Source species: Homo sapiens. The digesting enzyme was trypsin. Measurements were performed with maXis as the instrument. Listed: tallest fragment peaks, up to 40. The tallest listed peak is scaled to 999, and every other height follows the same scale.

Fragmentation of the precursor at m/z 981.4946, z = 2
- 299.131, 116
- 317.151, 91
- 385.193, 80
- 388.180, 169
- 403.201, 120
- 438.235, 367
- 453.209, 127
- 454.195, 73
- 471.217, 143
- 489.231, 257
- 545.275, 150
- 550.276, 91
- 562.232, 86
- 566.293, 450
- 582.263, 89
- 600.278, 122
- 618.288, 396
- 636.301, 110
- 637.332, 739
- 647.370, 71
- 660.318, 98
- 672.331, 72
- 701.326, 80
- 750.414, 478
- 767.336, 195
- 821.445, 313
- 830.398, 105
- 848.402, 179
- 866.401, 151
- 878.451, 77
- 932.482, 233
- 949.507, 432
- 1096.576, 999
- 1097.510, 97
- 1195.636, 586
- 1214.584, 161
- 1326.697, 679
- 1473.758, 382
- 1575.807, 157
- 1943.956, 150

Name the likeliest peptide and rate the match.
1) STQATFMVFQALAQYQK	99%

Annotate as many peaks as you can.
mz,ion
299.13,b3-H2O
317.15,b3
388.18,b4
438.24,y3
471.22,b5-H2O
489.23,b5
566.29,y4
618.29,b6-H2O
636.30,b6
637.33,y5
750.41,y6
767.34,b7
821.45,y7
848.40,b8-H2O
866.40,b8
878.45,y15-H2O^2+
932.48,y8-NH3
949.51,y8
1096.58,y9
1195.64,y10
1326.70,y11
1473.76,y12